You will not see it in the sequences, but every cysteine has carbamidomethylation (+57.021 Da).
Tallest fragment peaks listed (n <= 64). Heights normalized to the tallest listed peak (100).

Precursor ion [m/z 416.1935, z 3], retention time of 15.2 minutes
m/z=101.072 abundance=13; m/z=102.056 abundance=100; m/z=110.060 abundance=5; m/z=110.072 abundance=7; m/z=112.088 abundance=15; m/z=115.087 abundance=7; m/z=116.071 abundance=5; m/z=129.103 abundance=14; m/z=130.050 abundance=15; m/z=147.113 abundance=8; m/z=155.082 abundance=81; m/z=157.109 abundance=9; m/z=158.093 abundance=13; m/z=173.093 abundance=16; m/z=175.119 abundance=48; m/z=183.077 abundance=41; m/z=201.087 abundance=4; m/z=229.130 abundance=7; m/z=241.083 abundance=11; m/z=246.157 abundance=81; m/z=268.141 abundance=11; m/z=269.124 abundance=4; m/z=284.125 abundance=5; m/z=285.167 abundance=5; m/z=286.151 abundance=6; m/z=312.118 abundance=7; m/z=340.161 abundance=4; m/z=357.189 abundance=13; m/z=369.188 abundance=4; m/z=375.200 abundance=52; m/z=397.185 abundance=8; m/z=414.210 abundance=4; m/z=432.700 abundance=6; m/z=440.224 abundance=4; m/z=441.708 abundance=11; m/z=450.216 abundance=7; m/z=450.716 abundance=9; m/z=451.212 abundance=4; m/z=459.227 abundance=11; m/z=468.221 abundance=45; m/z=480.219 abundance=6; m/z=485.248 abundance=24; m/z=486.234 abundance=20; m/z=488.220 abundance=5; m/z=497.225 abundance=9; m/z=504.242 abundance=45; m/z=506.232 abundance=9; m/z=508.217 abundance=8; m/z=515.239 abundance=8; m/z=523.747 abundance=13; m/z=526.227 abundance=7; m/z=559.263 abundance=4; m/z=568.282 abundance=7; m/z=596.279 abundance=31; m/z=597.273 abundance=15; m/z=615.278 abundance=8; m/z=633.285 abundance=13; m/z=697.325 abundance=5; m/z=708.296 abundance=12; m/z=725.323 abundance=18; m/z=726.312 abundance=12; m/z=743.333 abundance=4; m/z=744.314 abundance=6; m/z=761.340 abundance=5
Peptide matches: {"EAERQEEEAR": 0.99}
PTMs: none; Molecular formula: C48H79N17O22; Monoisotopic mass: 1245.5586 Da; Backbone bonds with an ion: 9 of 9; Taxon: Mus musculus; Measured neutral mass: 1245.559 Da; Residues whose order the peaks leave open: none
Marked peaks:
m/z=101.072 abundance=13 ion=Q immonium; m/z=102.056 abundance=100 ion=a1; m/z=110.060 abundance=5 ion=none; m/z=110.072 abundance=7 ion=none; m/z=112.088 abundance=15 ion=R-NH3 immonium; m/z=115.087 abundance=7 ion=none; m/z=116.071 abundance=5 ion=none; m/z=129.103 abundance=14 ion=none; m/z=130.050 abundance=15 ion=none; m/z=147.113 abundance=8 ion=none; m/z=155.082 abundance=81 ion=none; m/z=157.109 abundance=9 ion=y1-H2O; m/z=158.093 abundance=13 ion=y1-NH3; m/z=173.093 abundance=16 ion=a2; m/z=175.119 abundance=48 ion=y1; m/z=183.077 abundance=41 ion=b2-H2O; m/z=201.087 abundance=4 ion=b2; m/z=229.130 abundance=7 ion=y2-NH3; m/z=241.083 abundance=11 ion=none; m/z=246.157 abundance=81 ion=y2; m/z=268.141 abundance=11 ion=internal ER-H2O; m/z=269.124 abundance=4 ion=none; m/z=284.125 abundance=5 ion=none; m/z=285.167 abundance=5 ion=internal RQ; m/z=286.151 abundance=6 ion=internal ER; m/z=312.118 abundance=7 ion=b3-H2O; m/z=340.161 abundance=4 ion=none; m/z=357.189 abundance=13 ion=y3-H2O; m/z=369.188 abundance=4 ion=none; m/z=375.200 abundance=52 ion=y3; m/z=397.185 abundance=8 ion=none; m/z=414.210 abundance=4 ion=internal ERQ; m/z=432.700 abundance=6 ion=none; m/z=440.224 abundance=4 ion=none; m/z=441.708 abundance=11 ion=none; m/z=450.216 abundance=7 ion=y7-H2O^2+; m/z=450.716 abundance=9 ion=y7-NH3^2+; m/z=451.212 abundance=4 ion=none; m/z=459.227 abundance=11 ion=y7^2+; m/z=468.221 abundance=45 ion=b4-H2O; m/z=480.219 abundance=6 ion=none; m/z=485.248 abundance=24 ion=internal AERQ; m/z=486.234 abundance=20 ion=b4; m/z=488.220 abundance=5 ion=none; m/z=497.225 abundance=9 ion=none; m/z=504.242 abundance=45 ion=y4; m/z=506.232 abundance=9 ion=none; m/z=508.217 abundance=8 ion=none; m/z=515.239 abundance=8 ion=y8-NH3^2+; m/z=523.747 abundance=13 ion=y8^2+; m/z=526.227 abundance=7 ion=none; m/z=559.263 abundance=4 ion=y9^2+; m/z=568.282 abundance=7 ion=none; m/z=596.279 abundance=31 ion=b5-H2O; m/z=597.273 abundance=15 ion=none; m/z=615.278 abundance=8 ion=y5-H2O; m/z=633.285 abundance=13 ion=y5; m/z=697.325 abundance=5 ion=none; m/z=708.296 abundance=12 ion=none; m/z=725.323 abundance=18 ion=b6-H2O; m/z=726.312 abundance=12 ion=b6-NH3; m/z=743.333 abundance=4 ion=b6; m/z=744.314 abundance=6 ion=y6-NH3; m/z=761.340 abundance=5 ion=y6

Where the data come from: The sample was taken from Mus musculus. The digestion used trypsin. The mass spectrometer was Q Exactive Plus.